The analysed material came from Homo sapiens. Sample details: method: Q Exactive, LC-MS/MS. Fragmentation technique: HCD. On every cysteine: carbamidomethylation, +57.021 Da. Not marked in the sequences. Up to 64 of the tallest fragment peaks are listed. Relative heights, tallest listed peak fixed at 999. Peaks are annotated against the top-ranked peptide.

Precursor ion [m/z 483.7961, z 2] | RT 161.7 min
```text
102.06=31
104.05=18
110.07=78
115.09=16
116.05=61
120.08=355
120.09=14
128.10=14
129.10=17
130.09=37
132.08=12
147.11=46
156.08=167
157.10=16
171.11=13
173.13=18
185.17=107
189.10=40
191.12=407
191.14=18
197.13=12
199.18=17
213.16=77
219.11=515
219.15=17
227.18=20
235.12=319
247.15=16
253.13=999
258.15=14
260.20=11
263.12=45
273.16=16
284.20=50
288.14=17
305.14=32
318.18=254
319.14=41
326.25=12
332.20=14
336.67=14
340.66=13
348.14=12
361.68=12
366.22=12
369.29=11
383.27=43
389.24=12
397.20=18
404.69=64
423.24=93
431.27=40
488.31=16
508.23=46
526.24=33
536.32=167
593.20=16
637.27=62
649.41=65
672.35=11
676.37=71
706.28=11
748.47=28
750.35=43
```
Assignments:
110.07	imm H
120.08	imm F
156.08	y_1
171.11	LG internal
185.17	VI-CO internal
191.12	a_2
199.18	IL-CO internal
213.16	VI internal
219.11	b_2
219.15	FV-CO internal
227.18	IL internal
235.12	y_2-H2O
247.15	FV internal
253.13	y_2
284.20	ILG internal
318.18	b_3
326.25	VIL internal
366.22	y_3
383.27	VILG internal
423.24	y_4
431.27	b_4
536.32	y_5
649.41	y_6
748.47	y_7
Plausible peptides:
1. AFVILGIPH | 99%
Mods: none; Calculated mass: 965.5698 Da; Precursor mass error: +8.1 ppm; Protein match: FAST kinase domain-containing protein 5, mitochondrial (FASTKD5, Q7L8L6); Residues: 212-220; Protein's organism: Homo sapiens; Precursor neutral mass: 965.578 Da